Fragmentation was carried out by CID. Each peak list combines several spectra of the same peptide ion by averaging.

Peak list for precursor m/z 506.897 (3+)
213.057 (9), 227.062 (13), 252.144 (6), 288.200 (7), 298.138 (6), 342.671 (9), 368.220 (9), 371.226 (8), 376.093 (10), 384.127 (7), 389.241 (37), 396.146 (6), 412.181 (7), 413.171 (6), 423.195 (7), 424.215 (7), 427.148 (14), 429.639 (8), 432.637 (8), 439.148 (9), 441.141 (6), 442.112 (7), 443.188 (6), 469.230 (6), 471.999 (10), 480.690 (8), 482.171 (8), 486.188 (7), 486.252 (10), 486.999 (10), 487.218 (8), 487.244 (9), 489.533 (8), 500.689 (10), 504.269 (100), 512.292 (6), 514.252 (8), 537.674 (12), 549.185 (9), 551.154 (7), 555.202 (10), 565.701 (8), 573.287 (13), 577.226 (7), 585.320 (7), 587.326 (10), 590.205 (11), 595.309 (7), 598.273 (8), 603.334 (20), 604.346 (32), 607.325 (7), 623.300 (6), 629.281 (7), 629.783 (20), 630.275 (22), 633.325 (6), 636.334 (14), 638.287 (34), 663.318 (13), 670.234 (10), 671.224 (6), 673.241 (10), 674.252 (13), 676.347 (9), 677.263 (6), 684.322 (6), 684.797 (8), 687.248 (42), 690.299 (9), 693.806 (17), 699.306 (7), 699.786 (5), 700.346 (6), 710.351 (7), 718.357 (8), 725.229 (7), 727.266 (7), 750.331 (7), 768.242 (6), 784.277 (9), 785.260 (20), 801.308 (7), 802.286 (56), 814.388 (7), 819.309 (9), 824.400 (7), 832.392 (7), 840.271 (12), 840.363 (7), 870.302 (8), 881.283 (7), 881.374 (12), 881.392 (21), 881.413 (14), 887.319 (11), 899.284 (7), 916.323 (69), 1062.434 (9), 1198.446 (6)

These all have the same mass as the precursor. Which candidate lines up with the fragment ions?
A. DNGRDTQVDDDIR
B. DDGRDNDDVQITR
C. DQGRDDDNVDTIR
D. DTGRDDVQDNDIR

C = DQGRDDDNVDTIR. Per candidate, the matched b and y ions number 2 for A, 3 for B, 11 for C and 2 for D.

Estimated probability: 99%
Annotated peaks: y2 +IR = 288.20, y3 +T = 389.24, y4 +D = 504.27, y5 +V = 603.33, y7 +DN = 832.39, y9 +DD = 1062.43, y11(2+) +GR = 638.29, b6 = 687.25, b7 +D = 802.29, b8 +N = 916.32, b10(2+) +VD = 565.70, y3-H2O = 371.23, y4-H2O = 486.25, y4-NH3 = 487.24, y5-H2O = 585.32, y6-NH3 = 700.35, y7-H2O = 814.39, y11-H2O(2+) = 629.28, y11-NH3(2+) = 629.78, y12-NH3(2+) = 693.81, b2-NH3 = 227.06, b5-NH3 = 555.20, b6-NH3 = 670.23, b7-H2O = 784.28, b7-NH3 = 785.26, b8-NH3 = 899.28, y11-NH3(2+) M+1 = 630.28